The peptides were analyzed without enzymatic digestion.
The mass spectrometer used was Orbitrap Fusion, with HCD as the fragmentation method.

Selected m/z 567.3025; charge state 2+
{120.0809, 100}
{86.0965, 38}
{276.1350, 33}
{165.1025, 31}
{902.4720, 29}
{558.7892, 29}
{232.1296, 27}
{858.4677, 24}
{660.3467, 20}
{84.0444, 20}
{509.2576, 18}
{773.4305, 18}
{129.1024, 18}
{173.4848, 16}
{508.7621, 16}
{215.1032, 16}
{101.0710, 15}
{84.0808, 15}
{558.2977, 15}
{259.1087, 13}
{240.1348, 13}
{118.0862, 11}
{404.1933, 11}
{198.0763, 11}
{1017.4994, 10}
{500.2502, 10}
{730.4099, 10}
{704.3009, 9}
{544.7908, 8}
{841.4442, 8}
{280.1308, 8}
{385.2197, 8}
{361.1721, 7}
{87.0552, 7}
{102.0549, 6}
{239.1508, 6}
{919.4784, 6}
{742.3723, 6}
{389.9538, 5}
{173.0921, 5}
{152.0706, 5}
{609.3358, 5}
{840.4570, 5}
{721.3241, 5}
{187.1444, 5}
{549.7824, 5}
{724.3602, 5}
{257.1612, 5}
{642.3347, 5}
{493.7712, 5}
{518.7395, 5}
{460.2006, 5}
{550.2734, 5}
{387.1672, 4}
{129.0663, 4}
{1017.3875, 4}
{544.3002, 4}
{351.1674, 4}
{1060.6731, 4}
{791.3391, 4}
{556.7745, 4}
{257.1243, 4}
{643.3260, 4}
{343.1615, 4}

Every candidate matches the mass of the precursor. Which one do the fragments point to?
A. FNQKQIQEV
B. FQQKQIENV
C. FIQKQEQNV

Final answer: B, FQQKQIENV. In terms of matched b and y ions, the counts are 3 for A, 12 for B and 5 for C.

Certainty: secure
Peak assignments: 118.0862 [y1] | 232.1296 [y2] | 361.1721 [y3] | 730.4099 [y6] | 858.4677 [y7] | 493.7712 [y8(2+)] | 276.1350 [b2] | 404.1933 [b3] | 660.3467 [b5] | 773.4305 [b6] | 902.4720 [b7] | 508.7621 [b8(2+)] | 215.1032 [y2-NH3] | 343.1615 [y3-H2O] | 840.4570 [y7-H2O] | 841.4442 [y7-NH3] | 259.1087 [b2-NH3] | 387.1672 [b3-NH3] | 642.3347 [b5-H2O] | 643.3260 [b5-NH3] | 500.2502 [b8-NH3(2+)] | 558.2977 [parent-H2O(2+)] | 558.7892 [parent-NH3(2+)] | 257.1243 [int QQ] | 257.1612 [int QK] | 385.2197 [int QQK] | 84.0444 [immonium E-H2O] | 84.0808 [immonium K-NH3] | 86.0965 [immonium L/I] | 87.0552 [immonium N] | 101.0710 [immonium Q] | 102.0549 [immonium E] | 120.0809 [immonium F]